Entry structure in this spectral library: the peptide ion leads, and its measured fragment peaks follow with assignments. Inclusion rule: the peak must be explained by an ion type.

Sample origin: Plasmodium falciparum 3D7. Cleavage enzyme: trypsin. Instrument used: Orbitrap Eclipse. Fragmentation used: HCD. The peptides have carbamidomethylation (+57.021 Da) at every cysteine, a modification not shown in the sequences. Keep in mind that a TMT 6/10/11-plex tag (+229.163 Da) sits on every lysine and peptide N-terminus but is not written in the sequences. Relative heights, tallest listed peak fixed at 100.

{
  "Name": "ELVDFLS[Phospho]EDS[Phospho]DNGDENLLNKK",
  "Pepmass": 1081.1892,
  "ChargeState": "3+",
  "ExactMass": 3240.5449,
  "msms": [[120.081,54,"imm F"],[230.170,100,"whole tag"],[244.093,4,"internal-EN"],[331.218,21,"a1"],[359.213,53,"b1"],[376.276,28,"y1"],[424.292,4,"y3^2+"],[444.302,14,"a2"],[472.297,34,"b2"],[480.833,4,"y4^2+"],[543.370,5,"a3"],[571.365,19,"b3"],[594.397,3,"y6^2+"],[658.919,5,"y7^2+"],[686.392,60,"b4"],[733.533,7,"y2"],[805.464,5,"a5"],[833.460,16,"b5"],[847.575,11,"y3"],[946.544,5,"b6"],[960.659,9,"y4"],[961.662,9,"y4 isotope"]]
}
Assignment confidence: very strong

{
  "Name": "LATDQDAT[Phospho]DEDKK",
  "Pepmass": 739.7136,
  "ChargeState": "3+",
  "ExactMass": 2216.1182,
  "msms": [[230.170,100,"whole tag"],[244.093,3,"internal-DQ"],[315.259,20,"a1"],[343.254,24,"b1"],[367.270,31,"y2^2+"],[376.276,19,"y1"],[386.296,3,"a2"],[414.291,18,"b2"],[424.784,7,"y3^2+"],[480.299,4,"y4-H2O^2+"],[489.305,20,"y4^2+"],[515.339,8,"b3"],[546.818,6,"y5^2+"],[612.355,4,"b4-H2O"],[623.856,19,"y7-H3PO4^2+"],[630.366,32,"b4"],[707.054,32,"p-H3PO4^3+"],[730.429,3,"a5"],[733.533,8,"y2"],[745.398,5,"y9-H3PO4^2+"],[758.425,5,"b5"],[855.441,3,"b6-H2O"],[873.451,24,"b6"],[888.954,7,"y12-H3PO4^2+"],[977.601,3,"y4"],[1027.523,5,"b8-H3PO4"],[1142.551,7,"b9-H3PO4"],[1246.702,4,"y7-H3PO4"],[1386.619,7,"b11-H3PO4"]]
}
Assignment confidence: very strong

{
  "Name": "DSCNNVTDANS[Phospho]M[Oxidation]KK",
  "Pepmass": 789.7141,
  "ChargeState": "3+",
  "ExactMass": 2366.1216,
  "msms": [[230.170,100,"whole tag"],[345.197,30,"b1"],[367.271,9,"y2^2+"],[376.276,28,"y1"],[404.234,7,"a2"],[432.229,14,"b2"],[564.265,9,"a3"],[592.260,15,"b3"],[678.308,6,"a4"],[706.303,21,"b4"],[757.056,7,"p-H3PO4^3+"],[792.351,12,"a5"],[820.346,45,"b5"],[891.419,13,"a6"],[919.414,20,"b6"],[1020.463,8,"b7"],[1117.477,5,"b8-H2O"],[1118.465,7,"b8-NH3"],[1135.488,43,"b8"],[1206.525,10,"b9"],[1320.571,7,"b10"]]
}
Assignment confidence: very strong

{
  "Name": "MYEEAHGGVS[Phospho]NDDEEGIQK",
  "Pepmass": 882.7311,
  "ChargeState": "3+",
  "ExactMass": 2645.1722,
  "msms": [[110.071,40,"imm H"],[136.076,6,"imm Y"],[195.088,4,"internal-HG"],[230.170,100,"whole tag"],[252.109,3,"internal-HGG"],[333.216,5,"a1"],[361.211,12,"b1"],[376.276,32,"y1"],[487.307,5,"y2-NH3"],[495.731,4,"b6^2+"],[496.279,2,"a2"],[504.334,15,"y2"],[524.242,7,"b7^2+"],[524.274,8,"b2"],[552.753,5,"b8^2+"],[617.418,3,"y3"],[625.321,6,"a3"],[653.316,17,"b3"],[674.439,9,"y4"],[754.364,9,"a4"],[782.359,36,"b4"],[785.471,2,"y5-H2O"],[803.482,5,"y5"],[825.401,7,"a5"],[853.395,29,"b5"],[914.513,3,"y6-H2O"],[932.525,3,"y6"],[962.458,4,"a6"],[990.455,4,"b6"],[1047.549,2,"y7"]]
}
Assignment confidence: very strong

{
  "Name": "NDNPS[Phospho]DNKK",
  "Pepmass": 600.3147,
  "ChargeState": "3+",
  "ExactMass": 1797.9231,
  "msms": [[230.170,50,"whole tag"],[316.218,3,"a1"],[344.213,8,"b1"],[367.271,2,"y2^2+"],[376.276,13,"y1"],[424.292,34,"y3^2+"],[459.240,40,"b2"],[481.805,5,"y4^2+"],[516.316,6,"y5-H3PO4^2+"],[545.288,5,"a3"],[556.256,3,"b3-NH3"],[564.843,13,"y6-H3PO4^2+"],[567.656,100,"p-H3PO4^3+"],[573.283,20,"b3"],[621.864,12,"y7-H3PO4^2+"],[679.377,3,"y8-H3PO4^2+"],[847.576,3,"y3"],[854.383,13,"b6-H3PO4"],[1128.675,3,"y6-H3PO4"]]
}
Assignment confidence: very strong